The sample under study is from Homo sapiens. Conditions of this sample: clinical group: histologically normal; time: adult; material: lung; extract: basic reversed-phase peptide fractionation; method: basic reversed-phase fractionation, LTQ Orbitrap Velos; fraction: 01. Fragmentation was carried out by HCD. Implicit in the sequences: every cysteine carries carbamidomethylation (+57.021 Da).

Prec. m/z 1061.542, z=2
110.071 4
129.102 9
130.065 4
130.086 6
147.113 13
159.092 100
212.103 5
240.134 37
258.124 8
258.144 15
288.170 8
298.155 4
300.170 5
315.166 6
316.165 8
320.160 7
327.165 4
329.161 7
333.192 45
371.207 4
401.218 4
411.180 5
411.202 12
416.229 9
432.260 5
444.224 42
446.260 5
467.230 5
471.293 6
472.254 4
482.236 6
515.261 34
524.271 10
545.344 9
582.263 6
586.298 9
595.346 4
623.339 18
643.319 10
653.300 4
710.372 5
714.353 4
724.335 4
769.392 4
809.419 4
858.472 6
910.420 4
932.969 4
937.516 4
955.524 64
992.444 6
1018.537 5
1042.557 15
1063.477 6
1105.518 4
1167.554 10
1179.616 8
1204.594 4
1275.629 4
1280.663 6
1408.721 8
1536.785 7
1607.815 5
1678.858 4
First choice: [+43.0058]-TIWAAGAGATHSPPTDLVWK - near certain
Protein: Prelamin-A/C (LMNA, P02545)
Protein's organism: Homo sapiens
Neutral mass: 2121.069 Da
Order not shown by the fragments: T1-I2, G8-A9, P14-D16
Fragment matches: 110.071 (imm H) | 129.102 (y1-H2O) | 130.086 (y1-NH3) | 147.113 (y1) | 159.092 (imm W) | 240.134 (b2-H2O) | 258.124 (int(WA)) | 258.144 (b2) | 300.170 (int(IW)) | 316.165 (y2-NH3) | 329.161 (int(WAA)) | 333.192 (y2) | 371.207 (int(IWA)) | 416.229 (a3) | 432.260 (y3) | 444.224 (b3) | 515.261 (b4) | 524.271 (int(PPTDL)) | 545.344 (y4) | 586.298 (b5) | 623.339 (int(PPTDLV)) | 643.319 (b6) | 714.353 (b7) | 858.472 (y7) | 932.969 (y18²⁺) | 937.516 (y8-H2O) | 955.524 (y8) | 1042.557 (y9) | 1167.554 (b12) | 1179.616 (y10) | 1280.663 (y11) | 1408.721 (y13) | 1536.785 (y15) | 1607.815 (y16) | 1678.858 (y17)